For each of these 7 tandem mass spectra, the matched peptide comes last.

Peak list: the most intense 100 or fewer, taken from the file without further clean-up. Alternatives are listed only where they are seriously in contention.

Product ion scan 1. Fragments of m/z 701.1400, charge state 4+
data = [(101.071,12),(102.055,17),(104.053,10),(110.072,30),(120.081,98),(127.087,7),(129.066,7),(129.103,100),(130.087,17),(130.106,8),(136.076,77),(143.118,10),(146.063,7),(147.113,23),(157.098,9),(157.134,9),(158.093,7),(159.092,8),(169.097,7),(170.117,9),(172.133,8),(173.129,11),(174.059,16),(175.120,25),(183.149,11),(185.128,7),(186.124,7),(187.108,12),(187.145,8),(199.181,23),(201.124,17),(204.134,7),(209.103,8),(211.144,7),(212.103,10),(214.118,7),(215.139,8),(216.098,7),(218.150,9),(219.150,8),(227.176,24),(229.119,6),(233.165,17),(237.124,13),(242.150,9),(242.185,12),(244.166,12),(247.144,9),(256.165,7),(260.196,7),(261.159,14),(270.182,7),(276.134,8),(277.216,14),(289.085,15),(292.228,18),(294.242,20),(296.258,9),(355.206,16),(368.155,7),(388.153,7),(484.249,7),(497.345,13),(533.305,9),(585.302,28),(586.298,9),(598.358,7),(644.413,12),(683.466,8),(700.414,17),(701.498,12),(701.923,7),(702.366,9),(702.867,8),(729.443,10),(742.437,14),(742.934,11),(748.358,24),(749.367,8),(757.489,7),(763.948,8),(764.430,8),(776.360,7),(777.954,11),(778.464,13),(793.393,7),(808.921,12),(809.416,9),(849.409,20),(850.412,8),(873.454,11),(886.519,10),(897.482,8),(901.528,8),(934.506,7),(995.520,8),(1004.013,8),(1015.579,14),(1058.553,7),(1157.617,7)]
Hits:
- [+42.0106]-TRGVLKVFLENVIRDAVTYTEHAK (confidence 0.90)
Fragment matches:
  102.055 imm. E
  110.072 imm. H
  120.081 imm. F
  129.103 y(1)-H2O
  130.087 y(1)-NH3
  130.106 y(1)-H2O iso1
  136.076 imm. Y
  147.113 y(1)
  201.124 y(2)-NH3
  218.150 y(2)
  270.182 int GVL
  355.206 y(3)
  368.155 int TEH
  484.249 y(4)
  585.302 y(5)
  748.358 y(6)
  749.367 y(6) iso1
  808.921 y(14)^2+
  809.416 y(14)^2+ iso1
  849.409 y(7)
  850.412 y(7) iso1
  873.454 y(15)^2+

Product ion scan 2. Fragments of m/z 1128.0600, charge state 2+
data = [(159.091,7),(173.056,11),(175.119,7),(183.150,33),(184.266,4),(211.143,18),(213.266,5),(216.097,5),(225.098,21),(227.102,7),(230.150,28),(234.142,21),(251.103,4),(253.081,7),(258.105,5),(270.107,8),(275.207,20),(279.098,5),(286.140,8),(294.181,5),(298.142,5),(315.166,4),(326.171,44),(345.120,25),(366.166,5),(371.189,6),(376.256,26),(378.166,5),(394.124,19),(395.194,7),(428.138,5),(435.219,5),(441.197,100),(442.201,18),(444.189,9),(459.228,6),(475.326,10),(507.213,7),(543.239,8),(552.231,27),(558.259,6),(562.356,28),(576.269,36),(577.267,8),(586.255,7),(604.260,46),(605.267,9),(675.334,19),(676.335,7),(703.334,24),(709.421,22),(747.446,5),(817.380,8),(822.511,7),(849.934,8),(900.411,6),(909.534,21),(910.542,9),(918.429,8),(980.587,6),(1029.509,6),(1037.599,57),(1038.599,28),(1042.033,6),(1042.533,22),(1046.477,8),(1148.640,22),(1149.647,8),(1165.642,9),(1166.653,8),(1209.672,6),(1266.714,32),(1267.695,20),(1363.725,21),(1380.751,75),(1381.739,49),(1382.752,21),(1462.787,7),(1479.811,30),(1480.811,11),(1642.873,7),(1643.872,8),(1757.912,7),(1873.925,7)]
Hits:
- [+43.0058]-EPLDDYVNTQGASLFSVTKK (confidence 0.99)
Fragment matches:
  173.056 b(1)
  216.097 int GAS
  270.107 b(2)
  275.207 y(2)
  315.166 int VNT
  326.171 int PLD
  376.256 y(3)
  378.166 int DYV
  394.124 int DDY
  441.197 int PLDD
  442.201 int PLDD iso1
  475.326 y(4)
  562.356 y(5)
  604.260 int PLDDY
  605.267 int PLDDY iso1
  703.334 int PLDDYV
  709.421 y(6)
  822.511 y(7)
  909.534 y(8)
  910.542 y(8) iso1
  980.587 y(9)
  1037.599 y(10)
  1038.599 y(10) iso1
  1042.033 y(19)^2+
  1046.477 b(19)-NH3^2+
  1148.640 y(11)-NH3
  1149.647 y(11)-NH3 iso1
  1165.642 y(11)
  1166.653 y(11) iso1
  1266.714 y(12)
  1363.725 y(13)-NH3
  1380.751 y(13)
  1462.787 y(14)-NH3
  1479.811 y(14)
  1480.811 y(14) iso1
  1642.873 y(15)
  1643.872 y(15) iso1
  1757.912 y(16)

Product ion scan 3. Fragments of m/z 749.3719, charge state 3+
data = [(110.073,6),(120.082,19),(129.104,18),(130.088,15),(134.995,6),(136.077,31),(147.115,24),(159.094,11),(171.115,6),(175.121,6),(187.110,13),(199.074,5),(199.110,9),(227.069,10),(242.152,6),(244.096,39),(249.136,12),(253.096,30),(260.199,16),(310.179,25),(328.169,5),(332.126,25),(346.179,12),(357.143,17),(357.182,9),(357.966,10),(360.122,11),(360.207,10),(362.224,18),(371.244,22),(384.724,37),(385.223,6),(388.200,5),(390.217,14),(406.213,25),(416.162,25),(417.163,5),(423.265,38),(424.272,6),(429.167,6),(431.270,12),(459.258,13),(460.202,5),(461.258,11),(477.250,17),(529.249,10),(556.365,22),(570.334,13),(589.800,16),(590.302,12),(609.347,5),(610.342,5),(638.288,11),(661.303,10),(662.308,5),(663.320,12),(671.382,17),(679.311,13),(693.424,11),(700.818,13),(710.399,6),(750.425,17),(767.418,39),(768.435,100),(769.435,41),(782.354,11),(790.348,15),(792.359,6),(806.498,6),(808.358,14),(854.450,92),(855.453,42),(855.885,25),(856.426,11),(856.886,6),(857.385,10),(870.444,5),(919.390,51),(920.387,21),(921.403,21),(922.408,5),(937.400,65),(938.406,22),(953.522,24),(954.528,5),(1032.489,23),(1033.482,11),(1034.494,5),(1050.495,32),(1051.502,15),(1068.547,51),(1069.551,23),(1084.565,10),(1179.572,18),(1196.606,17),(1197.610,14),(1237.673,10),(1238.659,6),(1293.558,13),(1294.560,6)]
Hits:
- [+42.0106]-HLLASDEEIQDVSGTWYLK (confidence 0.99)
Fragment matches:
  110.073 imm. H
  129.104 y(1)-H2O
  130.088 y(1)-NH3
  136.077 imm. Y
  147.115 y(1)
  159.094 imm. W
  260.199 y(2)
  357.182 int IQD
  423.265 y(3)
  424.272 y(3) iso1
  589.800 y(10)-H2O^2+
  590.302 y(10)-H2O^2+ iso1
  609.347 y(4)
  710.399 y(5)
  767.418 y(6)
  854.450 y(7)
  855.453 y(7) iso1
  953.522 y(8)
  954.528 y(8) iso1
  1068.547 y(9)
  1069.551 y(9) iso1
  1179.572 y(10)-NH3
  1196.606 y(10)
  1197.610 y(10) iso1

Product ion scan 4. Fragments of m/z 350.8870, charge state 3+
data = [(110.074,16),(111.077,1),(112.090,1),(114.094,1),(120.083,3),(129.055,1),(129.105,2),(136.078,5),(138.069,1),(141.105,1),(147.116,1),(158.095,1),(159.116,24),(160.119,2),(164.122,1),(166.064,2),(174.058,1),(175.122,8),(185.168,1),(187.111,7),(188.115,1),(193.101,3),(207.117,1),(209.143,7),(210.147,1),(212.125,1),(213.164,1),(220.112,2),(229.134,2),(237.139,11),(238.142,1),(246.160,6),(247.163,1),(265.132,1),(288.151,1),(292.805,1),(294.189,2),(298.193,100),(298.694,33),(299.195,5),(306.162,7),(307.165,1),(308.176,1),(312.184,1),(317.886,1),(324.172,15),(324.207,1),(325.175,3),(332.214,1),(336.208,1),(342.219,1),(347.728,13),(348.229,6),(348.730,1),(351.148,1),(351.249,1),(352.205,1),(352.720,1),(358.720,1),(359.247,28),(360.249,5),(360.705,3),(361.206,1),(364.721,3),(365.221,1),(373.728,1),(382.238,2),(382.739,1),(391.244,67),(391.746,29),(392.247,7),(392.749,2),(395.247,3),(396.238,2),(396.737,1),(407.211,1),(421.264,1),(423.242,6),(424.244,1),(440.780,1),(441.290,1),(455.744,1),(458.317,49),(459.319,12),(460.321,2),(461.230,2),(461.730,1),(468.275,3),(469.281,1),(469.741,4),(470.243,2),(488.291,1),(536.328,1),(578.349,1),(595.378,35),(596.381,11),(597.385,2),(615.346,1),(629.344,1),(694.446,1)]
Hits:
- [+42.0106]-KVSVHVLAR (confidence 0.90)
- K[+42.0106]VSVHVLAR (confidence 0.10)
Fragment matches (first sequence):
  110.074 imm. H
  111.077 imm. H iso1
  112.090 imm. R-NH3
  158.095 y(1)-NH3
  159.116 int VS-CO
  160.119 int VS-CO iso1
  175.122 y(1)
  185.168 int VL-CO
  187.111 int VS
  188.115 int VS iso1
  209.143 int VH-CO
  210.147 int VH-CO iso1
  213.164 int VL
  229.134 y(2)-NH3
  237.139 int VH
  238.142 int VH iso1
  246.160 y(2)
  247.163 y(2) iso1
  294.189 y(8)^3+
  298.193 y(5)^2+
  298.694 y(5)^2+ iso1
  299.195 y(5)^2+ iso2
  306.162 int SVH-H2O
  307.165 int SVH-H2O iso1
  324.172 int SVH
  325.175 int SVH iso1
  336.208 int VHV
  342.219 y(3)-NH3
  347.728 y(6)^2+
  348.229 y(6)^2+ iso1
  348.730 y(6)^2+ iso2
  359.247 y(3)
  360.249 y(3) iso1
  382.238 y(7)-H2O^2+
  382.739 y(7)-H2O^2+ iso1
  391.244 y(7)^2+
  391.746 y(7)^2+ iso1
  392.247 y(7)^2+ iso2
  392.749 y(7)^2+ iso3
  421.264 int HVLA
  423.242 int VSVH
  424.244 int VSVH iso1
  440.780 y(8)^2+
  441.290 y(4)-NH3
  458.317 y(4)
  459.319 y(4) iso1
  460.321 y(4) iso2
  578.349 y(5)-NH3
  595.378 y(5)
  596.381 y(5) iso1
  597.385 y(5) iso2
  694.446 y(6)

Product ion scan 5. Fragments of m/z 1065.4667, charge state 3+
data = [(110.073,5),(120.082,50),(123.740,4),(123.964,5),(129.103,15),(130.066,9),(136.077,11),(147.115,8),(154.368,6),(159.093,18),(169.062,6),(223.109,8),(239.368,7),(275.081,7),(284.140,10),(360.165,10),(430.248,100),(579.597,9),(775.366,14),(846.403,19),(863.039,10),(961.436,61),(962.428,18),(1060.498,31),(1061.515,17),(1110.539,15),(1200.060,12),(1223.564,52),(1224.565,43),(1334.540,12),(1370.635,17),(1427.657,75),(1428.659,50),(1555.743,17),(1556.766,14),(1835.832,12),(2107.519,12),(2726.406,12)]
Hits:
- C[+57.0215]NIKGEDESWDFGTGAGFYVDATEDPWK (confidence 0.90)
Fragment matches:
  120.082 imm. F
  129.103 y(1)-H2O
  136.077 imm. Y
  147.115 y(1)
  159.093 imm. W
  275.081 b(2)
  284.140 int PW
  430.248 y(3)
  775.366 y(6)
  846.403 y(7)
  961.436 y(8)
  1060.498 y(9)
  1223.564 y(10)
  1224.565 y(10) iso1
  1334.540 b(11)
  1370.635 y(11)
  1427.657 y(12)
  1428.659 y(12) iso1

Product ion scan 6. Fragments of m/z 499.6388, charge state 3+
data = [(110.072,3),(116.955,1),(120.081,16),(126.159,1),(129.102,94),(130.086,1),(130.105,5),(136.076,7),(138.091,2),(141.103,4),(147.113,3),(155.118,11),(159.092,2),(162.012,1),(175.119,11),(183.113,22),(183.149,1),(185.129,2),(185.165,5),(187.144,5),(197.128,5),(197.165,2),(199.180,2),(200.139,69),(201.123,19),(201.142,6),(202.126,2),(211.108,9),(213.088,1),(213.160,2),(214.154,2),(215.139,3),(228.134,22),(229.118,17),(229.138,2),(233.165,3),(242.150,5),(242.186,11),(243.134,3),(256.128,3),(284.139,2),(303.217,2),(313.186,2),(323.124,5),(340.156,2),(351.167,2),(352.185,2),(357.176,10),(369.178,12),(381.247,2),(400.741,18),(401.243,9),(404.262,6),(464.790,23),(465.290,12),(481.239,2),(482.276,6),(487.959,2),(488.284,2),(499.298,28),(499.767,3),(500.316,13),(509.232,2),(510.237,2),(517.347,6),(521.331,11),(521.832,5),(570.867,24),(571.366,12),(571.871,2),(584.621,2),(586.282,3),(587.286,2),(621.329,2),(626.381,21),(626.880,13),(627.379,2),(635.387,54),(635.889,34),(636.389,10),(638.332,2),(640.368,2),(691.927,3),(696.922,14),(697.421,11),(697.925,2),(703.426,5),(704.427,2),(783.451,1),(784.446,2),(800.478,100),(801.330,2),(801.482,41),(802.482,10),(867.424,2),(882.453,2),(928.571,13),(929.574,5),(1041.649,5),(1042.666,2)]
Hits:
- NLEVIKPWITKR (confidence 0.99)
Fragment matches:
  159.092 imm. W
  175.119 y(1)
  185.165 int VI-CO
  187.144 int IT-CO
  197.128 int IT-H2O
  200.139 a(2)
  201.123 int EV-CO
  201.142 a(2) iso1
  202.126 int EV-CO iso1
  211.108 b(2)-NH3
  213.160 int VI
  215.139 int IT
  228.134 b(2)
  229.118 int EV
  229.138 b(2) iso1
  242.186 int IK
  243.134 int LE
  284.139 int PW
  303.217 y(2)
  357.176 b(3)
  400.741 y(6)^2+
  401.243 y(6)^2+ iso1
  404.262 y(3)
  464.790 y(7)^2+
  465.290 y(7)^2+ iso1
  517.347 y(4)
  521.331 y(8)^2+
  521.832 y(8)^2+ iso1
  570.867 y(9)^2+
  571.366 y(9)^2+ iso1
  571.871 y(9)^2+ iso2
  626.381 y(10)-H2O^2+
  626.880 y(10)-H2O^2+ iso1
  627.379 y(10)-H2O^2+ iso2
  635.387 y(10)^2+
  635.889 y(10)^2+ iso1
  636.389 y(10)^2+ iso2
  691.927 y(11)^2+
  703.426 y(5)
  704.427 y(5) iso1
  783.451 y(6)-NH3
  800.478 y(6)
  801.482 y(6) iso1
  802.482 y(6) iso2
  928.571 y(7)
  929.574 y(7) iso1
  1041.649 y(8)

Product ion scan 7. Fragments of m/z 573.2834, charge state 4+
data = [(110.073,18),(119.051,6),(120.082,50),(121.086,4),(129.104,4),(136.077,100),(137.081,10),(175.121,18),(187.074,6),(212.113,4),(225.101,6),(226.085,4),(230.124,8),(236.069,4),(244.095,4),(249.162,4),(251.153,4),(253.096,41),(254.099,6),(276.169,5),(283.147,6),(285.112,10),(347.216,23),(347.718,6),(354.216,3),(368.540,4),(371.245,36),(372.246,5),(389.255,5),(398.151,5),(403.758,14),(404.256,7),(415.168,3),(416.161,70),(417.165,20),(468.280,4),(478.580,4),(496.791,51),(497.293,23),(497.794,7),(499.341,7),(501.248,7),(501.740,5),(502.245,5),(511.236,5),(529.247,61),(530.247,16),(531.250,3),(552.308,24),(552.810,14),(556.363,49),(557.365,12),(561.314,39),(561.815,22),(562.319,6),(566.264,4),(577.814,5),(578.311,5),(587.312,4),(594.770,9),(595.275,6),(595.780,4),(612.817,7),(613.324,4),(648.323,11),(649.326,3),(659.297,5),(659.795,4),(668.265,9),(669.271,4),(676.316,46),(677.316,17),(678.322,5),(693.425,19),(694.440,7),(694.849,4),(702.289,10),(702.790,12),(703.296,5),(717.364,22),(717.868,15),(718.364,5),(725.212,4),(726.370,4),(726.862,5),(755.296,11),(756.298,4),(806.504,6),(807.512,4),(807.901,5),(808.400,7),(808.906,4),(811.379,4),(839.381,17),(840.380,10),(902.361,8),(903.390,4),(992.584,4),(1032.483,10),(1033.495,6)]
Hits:
- [+42.0106]-KDHYIFYC[+57.0215]EGELHGKPVR (confidence 0.99)
Fragment matches:
  110.073 imm. H
  120.082 imm. F
  121.086 imm. F iso1
  136.077 imm. Y
  137.081 imm. Y iso1
  175.121 y(1)
  187.074 int EG
  225.101 int DH-CO
  251.153 int LH
  253.096 int DH
  254.099 int DH iso1
  347.216 y(6)^2+
  347.718 y(6)^2+ iso1
  354.216 y(3)-NH3
  371.245 y(3)
  372.246 y(3) iso1
  403.758 y(7)^2+
  404.256 y(7)^2+ iso1
  416.161 int DHY
  417.165 int DHY iso1
  468.280 y(8)^2+
  496.791 y(9)^2+
  497.293 y(9)^2+ iso1
  497.794 y(9)^2+ iso2
  499.341 y(4)
  529.247 int DHYI
  530.247 int DHYI iso1
  531.250 int DHYI iso2
  552.308 y(10)-H2O^2+
  552.810 y(10)-H2O^2+ iso1
  556.363 y(5)
  557.365 y(5) iso1
  561.314 y(10)^2+
  561.815 y(10)^2+ iso1
  562.319 y(10)^2+ iso2
  693.425 y(6)
  806.504 y(7)
  807.512 y(7) iso1
  992.584 y(9)

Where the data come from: Organism of origin: Homo sapiens. Fragmentation | HCD.